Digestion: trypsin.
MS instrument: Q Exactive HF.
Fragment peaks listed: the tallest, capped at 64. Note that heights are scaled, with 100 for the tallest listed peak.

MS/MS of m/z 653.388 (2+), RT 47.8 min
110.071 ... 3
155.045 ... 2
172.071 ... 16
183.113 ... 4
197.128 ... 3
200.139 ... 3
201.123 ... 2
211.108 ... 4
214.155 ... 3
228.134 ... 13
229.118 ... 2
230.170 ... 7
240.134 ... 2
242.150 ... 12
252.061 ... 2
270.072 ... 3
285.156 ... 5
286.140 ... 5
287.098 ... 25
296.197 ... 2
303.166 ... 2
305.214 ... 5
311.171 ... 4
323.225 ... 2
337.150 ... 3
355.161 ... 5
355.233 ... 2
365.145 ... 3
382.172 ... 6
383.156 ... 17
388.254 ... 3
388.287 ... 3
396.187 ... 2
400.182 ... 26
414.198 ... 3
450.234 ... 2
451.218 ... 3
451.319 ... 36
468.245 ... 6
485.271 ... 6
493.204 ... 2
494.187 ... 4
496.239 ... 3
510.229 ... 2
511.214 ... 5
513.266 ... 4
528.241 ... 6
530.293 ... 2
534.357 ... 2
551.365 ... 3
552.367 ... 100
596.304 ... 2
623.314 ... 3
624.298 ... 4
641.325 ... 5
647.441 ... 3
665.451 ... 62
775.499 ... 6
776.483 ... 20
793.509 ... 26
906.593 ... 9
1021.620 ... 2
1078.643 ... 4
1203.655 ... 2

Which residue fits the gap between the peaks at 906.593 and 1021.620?
They sit 115.027 apart, and that matches aspartate (D) (residue mass 115.027).

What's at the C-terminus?
Lysine, written K.

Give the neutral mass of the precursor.
First m/z − 1.00728, then × 2: 1304.761 Da.

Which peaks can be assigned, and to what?
451.32 -> y(1) +K[TMTpro], 552.37 -> y(2) +T, 665.45 -> y(3) +I, 793.51 -> y(4) +Q, 906.59 -> y(5) +L, 1021.62 -> y(6) +D, 1078.64 -> y(7) +G, 228.13 -> b(2) +IN, 285.16 -> b(3) +G, 400.18 -> b(4) +D, 513.27 -> b(5) +L, 641.33 -> b(6) +Q, 534.36 -> y(2)-H2O, 647.44 -> y(3)-H2O, 775.50 -> y(4)-H2O, 776.48 -> y(4)-NH3, 388.25 -> y(4)-H2O 2+, 211.11 -> b(2)-NH3, 382.17 -> b(4)-H2O, 383.16 -> b(4)-NH3, 496.24 -> b(5)-NH3, 623.31 -> b(6)-H2O, 624.30 -> b(6)-NH3, 200.14 -> a(2), 485.27 -> a(5), 172.07 -> internal NG, 201.12 -> internal DL-CO, 214.16 -> internal LQ-CO, 229.12 -> internal DL, 242.15 -> internal LQ, 286.14 -> internal GDL, 287.10 -> internal NGD, 355.23 -> internal LQI, 414.20 -> internal GDLQ, 305.21 -> intact tag

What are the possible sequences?
INGDLQITK[TMTpro], high, 99%